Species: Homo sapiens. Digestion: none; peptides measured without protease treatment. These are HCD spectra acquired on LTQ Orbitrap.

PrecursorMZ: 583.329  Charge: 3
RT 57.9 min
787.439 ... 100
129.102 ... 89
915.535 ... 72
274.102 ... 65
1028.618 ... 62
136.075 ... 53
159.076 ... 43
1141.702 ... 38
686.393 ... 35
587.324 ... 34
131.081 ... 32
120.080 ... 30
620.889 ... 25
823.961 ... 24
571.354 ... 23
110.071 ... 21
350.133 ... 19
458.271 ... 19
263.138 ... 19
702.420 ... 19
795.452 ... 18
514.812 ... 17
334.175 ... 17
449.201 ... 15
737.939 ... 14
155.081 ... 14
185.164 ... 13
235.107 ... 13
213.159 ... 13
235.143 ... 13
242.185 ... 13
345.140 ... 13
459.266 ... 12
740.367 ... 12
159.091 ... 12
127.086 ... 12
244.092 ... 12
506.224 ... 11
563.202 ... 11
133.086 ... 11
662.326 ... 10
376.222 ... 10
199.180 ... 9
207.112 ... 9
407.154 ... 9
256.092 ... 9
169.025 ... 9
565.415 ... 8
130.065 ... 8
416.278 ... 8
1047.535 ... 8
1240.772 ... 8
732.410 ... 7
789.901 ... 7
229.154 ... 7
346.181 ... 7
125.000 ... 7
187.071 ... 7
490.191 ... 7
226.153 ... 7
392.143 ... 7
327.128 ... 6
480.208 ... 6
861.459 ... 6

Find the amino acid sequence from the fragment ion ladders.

The precursor's neutral mass is 1746.965 Da, given m/z 583.329 and charge 3+.

y ladder, read from the C-terminal end, beginning with water plus a proton (19.018):
y(n) 346.181: +327.163 = an unread stretch
y(n) 459.266: +113.085 = L/I
y(n) 587.324: +128.058 = Q
y(n) 686.393: +99.069 = V
y(n) 787.439: +101.046 = T
y(n) 915.535: +128.096 = K
y(n) 1028.618: +113.083 = L/I
y(n) 1141.702: +113.084 = L/I
y(n) 1240.772: +99.070 = V
Going from the last y ion to the whole peptide (MH+): 507.20 = an unread stretch

b ladder from the N-terminus, baseline proton = 1.007:
b2 159.076: +158.069 = a mass that would fit A + S, or G + T
b3 274.102: +115.026 = D
b4 345.140: +71.038 = A

b 345.140 plus y 1240.772 differs from the neutral mass plus two protons by 163.07 = Y

That gives [158.069 Da]DAYVLLKTVQL[327.163 Da]; these steps do not settle the rest. I and L are not distinguished.

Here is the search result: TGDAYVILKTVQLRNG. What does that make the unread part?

Gap 158.069 -> TG (158.069)
Gap 327.163 -> RNG (327.166)
The peptide's calculated mass is 1746.963 Da.

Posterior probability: 99%
Peak annotations: y3 +RNG 346.18 | y4 +L 459.27 | y5 +Q 587.32 | y6 +V 686.39 | y7 +T 787.44 | y8 +K 915.54 | y8++ 458.27 | y9 +L 1028.62 | y9++ 514.81 | y10 +I 1141.70 | y10++ 571.35 | y11 +V 1240.77 | y11++ 620.89 | y12++ +Y 702.42 | y13++ +A 737.94 | y14++ +D 795.45 | y15++ +G 823.96 | b2 +TG 159.08 | b3 +D 274.10 | b4 +A 345.14 | b3-H2O 256.09 | b4-H2O 327.13 | b5-H2O 490.19 | a2 131.08 | internal VI-CO 185.16 | internal DA 187.07 | internal AY-CO 207.11 | internal VI 213.16 | internal AY 235.11 | internal YV-CO 235.14 | internal LK 242.19 | internal GDA 244.09 | internal YV 263.14 | internal AYV 334.18 | internal DAY 350.13 | internal YVI 376.22 | internal GDAY 407.15 | internal DAYV 449.20 | immonium Y 136.08